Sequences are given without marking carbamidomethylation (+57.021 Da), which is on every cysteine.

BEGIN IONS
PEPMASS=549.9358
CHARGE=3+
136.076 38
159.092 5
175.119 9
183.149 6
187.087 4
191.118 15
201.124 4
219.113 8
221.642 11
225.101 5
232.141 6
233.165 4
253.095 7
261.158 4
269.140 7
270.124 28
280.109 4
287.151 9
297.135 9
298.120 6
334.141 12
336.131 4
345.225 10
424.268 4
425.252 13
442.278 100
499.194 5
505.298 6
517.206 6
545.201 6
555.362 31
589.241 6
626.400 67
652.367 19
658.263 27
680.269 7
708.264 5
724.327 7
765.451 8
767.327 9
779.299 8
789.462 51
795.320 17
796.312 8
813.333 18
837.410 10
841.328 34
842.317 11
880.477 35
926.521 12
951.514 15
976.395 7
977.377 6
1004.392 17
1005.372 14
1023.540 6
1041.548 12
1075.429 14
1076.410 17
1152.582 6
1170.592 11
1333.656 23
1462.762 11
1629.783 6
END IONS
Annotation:
175.119	y1 +R
232.141	y2 +G
345.225	y3 +L
442.278	y4 +P
221.642	y4++
555.362	y5 +L
626.400	y6 +A
789.462	y7 +Y
926.521	y8 +H
1041.548	y9 +S(+27.99)
1170.592	y10 +E
1333.656	y11 +Y
424.268	y4-H2O
425.252	y4-NH3
1023.540	y9-H2O
1152.582	y10-H2O
297.135	b2-H2O
298.120	b2-NH3
589.241	b4-H2O
841.328	b6-H2O
842.317	b6-NH3
1004.392	b7-H2O
1005.372	b7-NH3
1075.429	b8-H2O
1076.410	b8-NH3
287.151	a2
253.095	int S(+27.99)H
545.201	int YES(+27.99)H
136.076	immonium Y
159.092	immonium W
Suggested sequence: QWYES(+27.99)HYALPLGR
Posterior probability: 90%
PTMs: formylation on S5 | Chemical formula: C77H106N20O21 | Monoisotopic mass: 1646.7841 Da | Share of listed intensity explained: 62% | Cleavages seen: 11 of 12 | Source protein: Small ribosomal subunit protein eS8 (Rps8, P62242) | Protein positions: 111-123 | Protein's organism: Mus musculus | Observed mass: 1646.786 Da

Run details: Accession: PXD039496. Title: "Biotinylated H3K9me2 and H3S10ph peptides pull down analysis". organism=Mus musculus. Experimental condition: strain: EGFP-SSC cell line; material: spermatogonial stem cell lysate; treatment: H3K9me2 peptide bait; time: 48 h differentiation co-culture; extract: biotin-streptavidin peptide pull-down, on-bead digest. Digest: trypsin. Mass spectrometer used: Orbitrap Fusion Lumos. Fragment peaks have been charge-reduced to 1+ wherever their charge could be determined.